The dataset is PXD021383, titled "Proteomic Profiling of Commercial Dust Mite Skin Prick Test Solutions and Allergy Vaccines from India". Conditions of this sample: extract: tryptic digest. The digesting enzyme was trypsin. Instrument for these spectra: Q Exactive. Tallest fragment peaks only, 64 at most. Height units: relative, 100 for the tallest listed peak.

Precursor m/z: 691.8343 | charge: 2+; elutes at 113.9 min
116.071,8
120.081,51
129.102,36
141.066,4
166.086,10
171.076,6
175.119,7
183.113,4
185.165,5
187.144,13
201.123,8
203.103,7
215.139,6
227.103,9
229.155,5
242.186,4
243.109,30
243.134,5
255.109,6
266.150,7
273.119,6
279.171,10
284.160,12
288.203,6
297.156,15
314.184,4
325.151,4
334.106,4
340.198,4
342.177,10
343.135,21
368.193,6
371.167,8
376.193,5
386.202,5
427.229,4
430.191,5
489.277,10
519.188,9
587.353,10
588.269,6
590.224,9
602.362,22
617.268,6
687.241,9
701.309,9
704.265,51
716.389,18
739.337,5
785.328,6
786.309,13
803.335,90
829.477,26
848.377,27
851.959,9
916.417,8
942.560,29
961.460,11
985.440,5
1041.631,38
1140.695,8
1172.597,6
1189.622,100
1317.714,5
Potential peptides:
* ADM[Oxidation]GGAANVLATIY: 0.80
* other: 0.20
Interpreted peaks: 334.106 b3, 519.188 b6, 590.224 b7, 687.241 b8-NH3, 704.265 b8, 739.337 b9-CH4SO, 785.328 b9-H2O, 786.309 b9-NH3, 803.335 b9, 916.417 b10